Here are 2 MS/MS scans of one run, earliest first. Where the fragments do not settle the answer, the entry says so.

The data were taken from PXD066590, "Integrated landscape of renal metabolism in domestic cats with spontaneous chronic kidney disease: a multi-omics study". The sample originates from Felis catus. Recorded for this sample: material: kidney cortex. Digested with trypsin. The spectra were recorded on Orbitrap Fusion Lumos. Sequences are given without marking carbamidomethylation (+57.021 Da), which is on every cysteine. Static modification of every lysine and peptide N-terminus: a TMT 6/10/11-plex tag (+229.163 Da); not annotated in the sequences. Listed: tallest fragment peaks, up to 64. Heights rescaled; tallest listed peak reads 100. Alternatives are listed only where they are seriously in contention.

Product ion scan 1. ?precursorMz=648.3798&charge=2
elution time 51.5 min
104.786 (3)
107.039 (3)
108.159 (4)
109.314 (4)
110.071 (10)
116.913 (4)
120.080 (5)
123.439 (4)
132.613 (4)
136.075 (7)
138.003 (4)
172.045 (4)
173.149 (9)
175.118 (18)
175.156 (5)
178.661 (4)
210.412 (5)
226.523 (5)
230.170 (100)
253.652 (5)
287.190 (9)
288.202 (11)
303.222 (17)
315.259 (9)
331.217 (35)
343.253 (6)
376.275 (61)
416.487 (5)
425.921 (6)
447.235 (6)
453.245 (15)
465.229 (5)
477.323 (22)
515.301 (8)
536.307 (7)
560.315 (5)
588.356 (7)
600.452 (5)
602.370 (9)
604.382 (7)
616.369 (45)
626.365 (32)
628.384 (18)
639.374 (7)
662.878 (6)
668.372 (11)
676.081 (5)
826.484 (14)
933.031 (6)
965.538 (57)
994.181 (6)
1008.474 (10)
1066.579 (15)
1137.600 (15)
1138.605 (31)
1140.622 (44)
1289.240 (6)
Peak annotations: 175.118 = y1, 668.372 = y6, 965.538 = y9, 331.217 = b1, 515.301 = b3, 628.384 = b4, 826.484 = b6, 453.245 = y4-NH3, 303.222 = a1, 639.374 = precursor-H2O²⁺, 230.170 = intact tag
Possible sequences:
1. TPSLPTPPTR [65%]
2. anything else [35%]

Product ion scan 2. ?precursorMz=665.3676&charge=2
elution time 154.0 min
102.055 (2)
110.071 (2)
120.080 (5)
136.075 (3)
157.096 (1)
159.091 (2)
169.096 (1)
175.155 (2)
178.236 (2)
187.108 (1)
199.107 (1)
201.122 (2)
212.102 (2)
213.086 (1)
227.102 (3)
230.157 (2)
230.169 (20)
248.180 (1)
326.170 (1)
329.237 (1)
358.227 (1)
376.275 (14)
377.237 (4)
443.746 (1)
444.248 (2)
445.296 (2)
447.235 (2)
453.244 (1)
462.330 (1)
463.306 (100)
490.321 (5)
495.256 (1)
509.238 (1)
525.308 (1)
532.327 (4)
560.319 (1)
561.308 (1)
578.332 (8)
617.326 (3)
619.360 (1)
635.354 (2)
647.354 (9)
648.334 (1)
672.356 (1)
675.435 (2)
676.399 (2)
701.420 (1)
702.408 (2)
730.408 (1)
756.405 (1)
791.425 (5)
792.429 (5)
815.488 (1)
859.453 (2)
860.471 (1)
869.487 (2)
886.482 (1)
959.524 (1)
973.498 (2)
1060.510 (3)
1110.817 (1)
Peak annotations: nothing assigned
Possible sequences: not identified